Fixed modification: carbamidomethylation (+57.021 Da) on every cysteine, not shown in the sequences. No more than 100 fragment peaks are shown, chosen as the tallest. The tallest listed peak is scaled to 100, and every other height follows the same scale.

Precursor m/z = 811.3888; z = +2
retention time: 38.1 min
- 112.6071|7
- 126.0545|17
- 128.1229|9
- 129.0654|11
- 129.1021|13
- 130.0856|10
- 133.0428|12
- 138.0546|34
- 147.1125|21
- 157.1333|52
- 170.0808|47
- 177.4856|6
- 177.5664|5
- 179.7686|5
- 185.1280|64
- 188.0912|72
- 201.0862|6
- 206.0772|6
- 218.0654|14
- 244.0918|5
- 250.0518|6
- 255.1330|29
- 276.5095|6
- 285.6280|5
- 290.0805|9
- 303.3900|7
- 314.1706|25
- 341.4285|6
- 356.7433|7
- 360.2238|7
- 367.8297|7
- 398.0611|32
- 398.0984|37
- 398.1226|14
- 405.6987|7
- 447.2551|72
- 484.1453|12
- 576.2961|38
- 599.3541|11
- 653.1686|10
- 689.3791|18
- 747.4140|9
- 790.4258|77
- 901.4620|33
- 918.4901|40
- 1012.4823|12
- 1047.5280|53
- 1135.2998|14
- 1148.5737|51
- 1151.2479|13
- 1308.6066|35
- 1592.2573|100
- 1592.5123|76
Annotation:
147.1125 y1 +K
360.2238 y3 +NV
447.2551 y4 +S
576.2961 y5 +E
689.3791 y6 +L
790.4258 y7 +T
918.4901 y8 +Q
1047.5280 y9 +E
1148.5737 y10 +T
1308.6066 y11 +C
185.1280 b2 +LA
314.1706 b3 +E
129.1021 y1-H2O
130.0856 y1-NH3
901.4620 y8-NH3
157.1333 a2
201.0862 int(AE)
290.0805 int(EC)
133.0428 Imm-C(cam)
Shortlist:
1. LAECTEQTLESNVK - 0.99
Mods: only the fixed ones | Formula: C66H112N18O27S | Precursor mass error: -2.1 ppm | Share of listed intensity explained: 49% | Backbone bonds with an ion: 11 of 13 | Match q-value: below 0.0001 | Species: Schistosoma mansoni | Stretches of unproven order: L1-A2, N12-V13

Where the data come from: In terms of species, the sample is from Schistosoma mansoni. The sample: material: esophageal fragment of adult worm; time: adult, 45 days after mouse infection. Peptides were generated by digestion with trypsin. MS/MS acquired on Q Exactive HF.